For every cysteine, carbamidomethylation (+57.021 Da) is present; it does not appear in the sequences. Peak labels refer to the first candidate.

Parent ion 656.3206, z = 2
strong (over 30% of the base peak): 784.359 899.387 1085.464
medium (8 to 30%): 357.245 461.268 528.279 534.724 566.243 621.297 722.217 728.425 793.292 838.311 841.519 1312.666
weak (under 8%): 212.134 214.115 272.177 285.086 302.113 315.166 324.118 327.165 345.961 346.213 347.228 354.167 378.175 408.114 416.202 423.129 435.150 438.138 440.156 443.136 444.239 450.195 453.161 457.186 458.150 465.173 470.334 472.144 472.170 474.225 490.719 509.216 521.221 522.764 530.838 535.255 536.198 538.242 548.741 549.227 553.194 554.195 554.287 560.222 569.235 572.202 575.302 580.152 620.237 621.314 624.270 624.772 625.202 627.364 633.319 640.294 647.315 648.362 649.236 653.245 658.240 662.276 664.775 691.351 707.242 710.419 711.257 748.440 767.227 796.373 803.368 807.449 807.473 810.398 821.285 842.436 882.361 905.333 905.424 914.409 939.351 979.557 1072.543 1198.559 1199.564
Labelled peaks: [(347.23, "y3 +VTK"), (461.27, "y4 +N"), (621.30, "y5 +C"), (784.36, "y6 +Y"), (899.39, "y7 +D"), (450.20, "y7^2"), (1085.46, "y8 +W"), (1198.56, "y9 +L"), (528.28, "b4"), (444.24, "y4-NH3"), (882.36, "y7-NH3"), (534.72, "y8-NH3^2"), (647.32, "prec-H2O^2"), (302.11, "WD internal"), (315.17, "NVT internal"), (438.14, "YCN internal"), (465.17, "WDY internal"), (625.20, "WDYC internal"), (1199.56, "y9 isotope")]
Candidates:
#1 LLWDYCNVTK 99%
Chemical formula: C60H90N14O17S | Theoretical neutral mass: 1310.6329 Da | Explained intensity: 50% | Backbone bonds with an ion: 7 of 9 | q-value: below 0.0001 | Protein match: trypsin (habp2, A0A8D0D7H9) | Residues the ladder does not order: V8-K10

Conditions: The digestion used trypsin. Acquired on timsTOF Pro.